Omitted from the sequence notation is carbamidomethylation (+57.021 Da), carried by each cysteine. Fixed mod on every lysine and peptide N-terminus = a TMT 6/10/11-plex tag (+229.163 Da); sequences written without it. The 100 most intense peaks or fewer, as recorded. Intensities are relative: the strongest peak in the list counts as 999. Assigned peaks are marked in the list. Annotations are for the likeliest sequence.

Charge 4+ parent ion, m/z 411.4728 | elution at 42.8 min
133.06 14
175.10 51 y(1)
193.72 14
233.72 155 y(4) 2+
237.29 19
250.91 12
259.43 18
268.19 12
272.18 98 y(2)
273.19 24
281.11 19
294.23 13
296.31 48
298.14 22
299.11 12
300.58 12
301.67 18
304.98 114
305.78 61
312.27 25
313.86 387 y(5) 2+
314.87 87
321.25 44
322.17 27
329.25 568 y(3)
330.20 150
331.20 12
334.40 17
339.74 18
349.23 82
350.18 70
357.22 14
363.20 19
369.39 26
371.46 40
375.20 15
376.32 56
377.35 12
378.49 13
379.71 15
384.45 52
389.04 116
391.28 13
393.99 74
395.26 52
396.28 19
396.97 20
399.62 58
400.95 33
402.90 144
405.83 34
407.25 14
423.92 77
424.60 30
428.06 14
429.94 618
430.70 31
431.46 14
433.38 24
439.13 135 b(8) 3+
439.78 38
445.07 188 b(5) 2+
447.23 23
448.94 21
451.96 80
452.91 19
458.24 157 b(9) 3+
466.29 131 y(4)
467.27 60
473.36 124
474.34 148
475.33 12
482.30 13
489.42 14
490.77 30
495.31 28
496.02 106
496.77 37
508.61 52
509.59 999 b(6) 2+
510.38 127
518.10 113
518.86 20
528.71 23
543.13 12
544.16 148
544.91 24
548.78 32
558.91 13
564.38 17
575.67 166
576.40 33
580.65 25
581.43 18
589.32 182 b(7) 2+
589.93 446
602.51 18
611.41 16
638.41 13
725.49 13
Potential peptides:
#1 RLEIFECHGPR, high
Modified residues: only the fixed ones; Elemental formula: C69[13C]4H116N21[15N]O19S; Precursor error: +0.5 ppm; Matched intensity: 39%; Measured neutral mass: 1641.862 Da

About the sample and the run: Source species: Homo sapiens. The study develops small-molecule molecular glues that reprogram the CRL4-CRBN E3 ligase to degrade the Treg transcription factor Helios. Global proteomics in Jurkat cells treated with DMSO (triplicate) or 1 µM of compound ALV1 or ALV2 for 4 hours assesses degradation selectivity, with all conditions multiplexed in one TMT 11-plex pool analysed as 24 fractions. The sample: run type: fraction series; strain: Jurkat; material: cells; health: T-cell acute lymphoblastic leukemia cell line; time: 4 hours; tmt channels: vehicle (DMSO) x3, ALV1 1 µM, ALV2 1 µM; fraction: 11. Protease: trypsin. Fragmentation was carried out by CID, with Orbitrap Fusion Lumos as the instrument. MS2 resolution: low (0.5 m/z tolerance).